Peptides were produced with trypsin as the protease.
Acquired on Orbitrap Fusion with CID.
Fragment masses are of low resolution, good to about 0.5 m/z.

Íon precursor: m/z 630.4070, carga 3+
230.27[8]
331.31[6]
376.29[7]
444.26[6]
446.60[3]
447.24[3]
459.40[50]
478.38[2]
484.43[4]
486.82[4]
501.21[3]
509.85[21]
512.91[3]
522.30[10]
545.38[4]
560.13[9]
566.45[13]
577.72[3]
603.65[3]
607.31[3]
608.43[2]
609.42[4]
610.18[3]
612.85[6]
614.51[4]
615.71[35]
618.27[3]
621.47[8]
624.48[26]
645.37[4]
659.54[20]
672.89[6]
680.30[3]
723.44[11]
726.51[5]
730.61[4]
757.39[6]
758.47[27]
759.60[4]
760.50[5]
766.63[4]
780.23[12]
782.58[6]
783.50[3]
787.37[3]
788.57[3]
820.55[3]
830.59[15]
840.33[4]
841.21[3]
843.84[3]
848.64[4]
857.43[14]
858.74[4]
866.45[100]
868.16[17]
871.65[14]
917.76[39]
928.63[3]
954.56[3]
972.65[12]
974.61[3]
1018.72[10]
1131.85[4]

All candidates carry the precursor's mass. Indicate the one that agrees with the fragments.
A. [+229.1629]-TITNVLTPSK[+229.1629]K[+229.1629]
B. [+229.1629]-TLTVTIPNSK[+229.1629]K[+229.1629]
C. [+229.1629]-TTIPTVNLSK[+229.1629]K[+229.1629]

Final answer: A, [+229.1629]-TITNVLTPSK[+229.1629]K[+229.1629].

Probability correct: 0.99
Peak identities:
  376.29 y1
  820.55 y3
  917.76 y4
  459.40 y4^2
  1018.72 y5
  509.85 y5^2
  1131.85 y6
  566.45 y6^2
  615.71 y7^2
  672.89 y8^2
  723.44 y9^2
  780.23 y10^2
  331.31 b1
  444.26 b2
  545.38 b3
  659.54 b4
  758.47 b5
  871.65 b6
  972.65 b7
  486.82 b7^2
  624.48 precursor-H2O^3
  759.60 b5+i